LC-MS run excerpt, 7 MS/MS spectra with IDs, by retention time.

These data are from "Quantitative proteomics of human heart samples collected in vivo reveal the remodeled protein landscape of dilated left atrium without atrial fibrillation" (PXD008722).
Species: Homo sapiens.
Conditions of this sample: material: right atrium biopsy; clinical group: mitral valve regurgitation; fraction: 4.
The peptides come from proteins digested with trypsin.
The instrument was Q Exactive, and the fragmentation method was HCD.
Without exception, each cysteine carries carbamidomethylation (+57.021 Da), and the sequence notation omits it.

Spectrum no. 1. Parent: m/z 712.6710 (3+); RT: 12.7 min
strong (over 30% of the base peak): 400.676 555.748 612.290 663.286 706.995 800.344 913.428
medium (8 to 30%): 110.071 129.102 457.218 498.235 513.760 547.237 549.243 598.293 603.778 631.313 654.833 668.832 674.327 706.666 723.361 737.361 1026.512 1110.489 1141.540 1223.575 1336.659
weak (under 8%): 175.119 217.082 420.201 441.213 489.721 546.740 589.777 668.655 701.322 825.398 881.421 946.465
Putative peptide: DENKRTHNDIIHNENMR
Estimated confidence: 99%
Other candidates: n/a
Backbone bonds with an ion: 12 of 16
Protein: Ezrin (EZR, P15311)
Protein positions: 543-559
Neutral mass: 2134.991 Da
What each peak is: 110.071 = H immonium | 175.119 = y1 | 217.082 = a2 | 400.676 = y6^2 | 420.201 = y3 | 441.213 = b7^2 | 457.218 = y7^2 | 489.721 = b8-NH3^2 | 498.235 = b8^2 | 513.760 = y8^2 | 546.740 = b9-H2O^2 | 547.237 = b9-NH3^2 | 549.243 = y4 | 555.748 = b9^2 | 603.778 = b10-NH3^2 | 612.290 = b10^2 | 631.313 = y15^3 | 663.286 = y5 | 668.832 = b11^2 | 674.327 = y16^3 | 706.666 = parent-H2O^3 | 706.995 = parent-NH3^3 | 737.361 = b12^2 | 800.344 = y6 | 825.398 = y13^2 | 881.421 = b7 | 913.428 = y7 | 946.465 = y15^2 | 1026.512 = y8 | 1110.489 = b9 | 1141.540 = y9 | 1223.575 = b10 | 1336.659 = b11

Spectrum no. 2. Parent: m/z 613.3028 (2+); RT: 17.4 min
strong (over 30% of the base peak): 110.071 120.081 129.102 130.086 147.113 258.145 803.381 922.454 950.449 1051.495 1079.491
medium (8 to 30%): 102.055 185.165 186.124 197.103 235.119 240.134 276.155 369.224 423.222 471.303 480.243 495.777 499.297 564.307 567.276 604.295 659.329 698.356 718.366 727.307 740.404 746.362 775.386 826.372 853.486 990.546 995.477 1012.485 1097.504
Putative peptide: GRSVVCSGFEK
Estimated confidence: 99%
Other candidates: n/a
Backbone bonds with an ion: 7 of 10
Protein: Cx9C motif-containing protein 4 (CMC4, P56277)
Protein positions: 45-55
Neutral mass: 1224.591 Da
What each peak is: 102.055 = E immonium | 120.081 = F immonium | 129.102 = y1-H2O | 130.086 = y1-NH3 | 147.113 = y1 | 197.103 = b2-NH3 | 258.145 = y2-H2O | 276.155 = y2 | 423.222 = y3 | 471.303 = a5 | 480.243 = y4 | 499.297 = b5 | 567.276 = y5 | 604.295 = parent-H2O^2 | 659.329 = b6 | 718.366 = a7 | 727.307 = y6 | 746.362 = b7 | 775.386 = a8 | 803.381 = b8 | 826.372 = y7 | 922.454 = a9 | 950.449 = b9 | 1051.495 = a10 | 1079.491 = b10

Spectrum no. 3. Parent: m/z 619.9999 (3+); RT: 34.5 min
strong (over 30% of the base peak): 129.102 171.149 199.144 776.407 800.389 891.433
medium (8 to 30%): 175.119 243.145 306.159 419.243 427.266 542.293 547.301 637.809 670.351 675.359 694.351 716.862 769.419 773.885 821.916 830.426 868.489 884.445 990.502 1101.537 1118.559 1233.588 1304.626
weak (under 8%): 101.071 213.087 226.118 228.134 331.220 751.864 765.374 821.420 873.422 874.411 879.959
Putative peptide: VVLNKADQVDTQQLMR
Estimated confidence: 99%
Other candidates: n/a
Backbone bonds with an ion: 15 of 15
Protein: EH domain-containing protein 4 (EHD4, Q9H223)
Protein positions: 219-234
Neutral mass: 1856.978 Da
What each peak is: 101.071 = Q immonium | 171.149 = a2 | 175.119 = y1 | 199.144 = b2 | 228.134 = internal-LN | 243.145 = internal-NK | 306.159 = y2 | 419.243 = y3 | 427.266 = internal-LNKA | 547.301 = y4 | 675.359 = y5 | 716.862 = y12^2 | 765.374 = y13-NH3^2 | 773.885 = y13^2 | 776.407 = y6 | 821.420 = y14-H2O^2 | 821.916 = y14-NH3^2 | 830.426 = y14^2 | 868.489 = b8 | 873.422 = y7-H2O | 874.411 = y7-NH3 | 879.959 = y15^2 | 891.433 = y7 | 990.502 = y8 | 1101.537 = y9-NH3 | 1118.559 = y9 | 1233.588 = y10 | 1304.626 = y11

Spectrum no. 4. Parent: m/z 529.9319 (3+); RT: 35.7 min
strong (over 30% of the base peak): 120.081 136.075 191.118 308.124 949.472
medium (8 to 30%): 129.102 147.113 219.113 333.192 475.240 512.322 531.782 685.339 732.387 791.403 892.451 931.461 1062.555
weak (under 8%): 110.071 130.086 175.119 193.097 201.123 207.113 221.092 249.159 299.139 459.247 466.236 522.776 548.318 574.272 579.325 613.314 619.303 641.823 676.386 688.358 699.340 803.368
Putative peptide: AFSGYLGTDQSKWK
Estimated confidence: 99%
Other candidates: n/a
Backbone bonds with an ion: 10 of 13
Protein: S-formylglutathione hydrolase (ESD, P10768)
Protein positions: 187-200
Neutral mass: 1586.774 Da
What each peak is: 120.081 = F immonium | 129.102 = y1-H2O | 130.086 = y1-NH3 | 136.075 = Y immonium | 147.113 = y1 | 191.118 = a2 | 193.097 = internal-GY-CO | 219.113 = b2 | 221.092 = internal-GY | 308.124 = internal-SGY | 333.192 = y2 | 466.236 = y8-H2O^2 | 475.240 = y8^2 | 522.776 = y9-H2O^2 | 531.782 = y9^2 | 548.318 = y4 | 613.314 = y10^2 | 641.823 = y11^2 | 685.339 = y12^2 | 791.403 = y6 | 892.451 = y7 | 931.461 = y8-H2O | 949.472 = y8 | 1062.555 = y9

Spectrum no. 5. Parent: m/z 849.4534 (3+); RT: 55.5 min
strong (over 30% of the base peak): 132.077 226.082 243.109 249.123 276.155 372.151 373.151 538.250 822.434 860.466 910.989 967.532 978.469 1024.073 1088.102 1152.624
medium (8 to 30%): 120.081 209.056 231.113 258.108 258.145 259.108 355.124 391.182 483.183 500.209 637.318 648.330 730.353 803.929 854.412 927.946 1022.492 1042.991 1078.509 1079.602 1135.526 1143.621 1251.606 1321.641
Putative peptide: NQEQLLTLASILREDGKVFDEK
Estimated confidence: 99%
Other candidates: n/a
Backbone bonds with an ion: 12 of 21
Protein: Heme-binding protein 2 (HEBP2, Q9Y5Z4)
Protein positions: 151-172
Neutral mass: 2545.338 Da
What each peak is: 120.081 = F immonium | 226.082 = b2-NH3 | 243.109 = b2 | 258.108 = internal-QE | 258.145 = y2-H2O | 276.155 = y2 | 355.124 = b3-NH3 | 372.151 = b3 | 391.182 = y3 | 483.183 = b4-NH3 | 500.209 = b4 | 538.250 = y4 | 637.318 = y5 | 803.929 = y14^2 | 822.434 = y7 | 860.466 = y15^2 | 910.989 = y16^2 | 967.532 = y17^2 | 1024.073 = y18^2 | 1088.102 = y19^2 | 1143.621 = y20-H2O^2 | 1152.624 = y20^2

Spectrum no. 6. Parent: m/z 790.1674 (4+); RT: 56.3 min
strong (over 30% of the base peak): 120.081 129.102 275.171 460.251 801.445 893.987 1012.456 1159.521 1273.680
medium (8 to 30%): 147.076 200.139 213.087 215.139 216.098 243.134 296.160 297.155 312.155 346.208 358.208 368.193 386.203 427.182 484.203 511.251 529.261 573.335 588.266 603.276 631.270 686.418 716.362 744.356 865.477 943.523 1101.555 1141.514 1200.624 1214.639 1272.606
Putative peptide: ELASQPDVDGFLVGGASLKPEFVDIINAKQ
Estimated confidence: 99%
Other candidates: n/a
Backbone bonds with an ion: 15 of 29
Protein: Triosephosphate isomerase (TPI1, P60174)
Protein positions: 220-249
Neutral mass: 3156.640 Da
What each peak is: 120.081 = F immonium | 147.076 = y1 | 200.139 = internal-AK | 213.087 = internal-PD | 215.139 = a2 | 216.098 = internal-SQ | 243.134 = b2 | 275.171 = y2 | 296.160 = b3-H2O | 312.155 = internal-PDV | 346.208 = y3 | 427.182 = internal-PDVD | 460.251 = y4 | 484.203 = internal-PDVDG | 511.251 = b5-H2O | 529.261 = b5 | 573.335 = y5 | 588.266 = internal-PEFVD | 631.270 = internal-PDVDGF | 686.418 = y6 | 801.445 = y7 | 865.477 = y16^2 | 893.987 = y17^2 | 943.523 = y18^2 | 1012.456 = b10 | 1141.514 = b11-H2O | 1159.521 = b11 | 1272.606 = b12 | 1273.680 = y11

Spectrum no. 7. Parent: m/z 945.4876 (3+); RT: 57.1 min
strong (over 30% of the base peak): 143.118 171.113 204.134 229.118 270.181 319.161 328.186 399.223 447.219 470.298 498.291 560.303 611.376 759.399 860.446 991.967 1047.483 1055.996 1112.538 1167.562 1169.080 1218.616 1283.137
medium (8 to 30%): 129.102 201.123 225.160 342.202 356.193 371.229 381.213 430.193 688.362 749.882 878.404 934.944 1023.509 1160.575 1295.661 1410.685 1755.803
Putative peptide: GLVEVIIQNLSEEDKGSYTAQLQDGK
Estimated confidence: 99%
Other candidates: n/a
Backbone bonds with an ion: 20 of 25
Protein: Myomesin-3 (MYOM3, Q5VTT5)
Protein positions: 1061-1086
Neutral mass: 2833.441 Da
What each peak is: 129.102 = y1-H2O | 143.118 = a2 | 171.113 = b2 | 201.123 = internal-LS | 204.134 = y2 | 229.118 = internal-VE | 270.181 = b3 | 319.161 = y3 | 328.186 = internal-VEV | 342.202 = internal-LVE | 356.193 = internal-IQN | 371.229 = a4 | 381.213 = b4-H2O | 399.223 = b4 | 430.193 = y4-NH3 | 447.219 = y4 | 470.298 = a5 | 498.291 = b5 | 560.303 = y5 | 611.376 = b6 | 688.362 = y6 | 759.399 = y7 | 860.446 = y8 | 878.404 = y16^2 | 934.944 = y17^2 | 991.967 = y18^2 | 1023.509 = y9 | 1047.483 = y19-NH3^2 | 1055.996 = y19^2 | 1112.538 = y20^2 | 1160.575 = y21-NH3^2 | 1167.562 = y11 | 1169.080 = y21^2 | 1218.616 = y22^2 | 1283.137 = y23^2 | 1295.661 = y12 | 1410.685 = y13 | 1755.803 = y16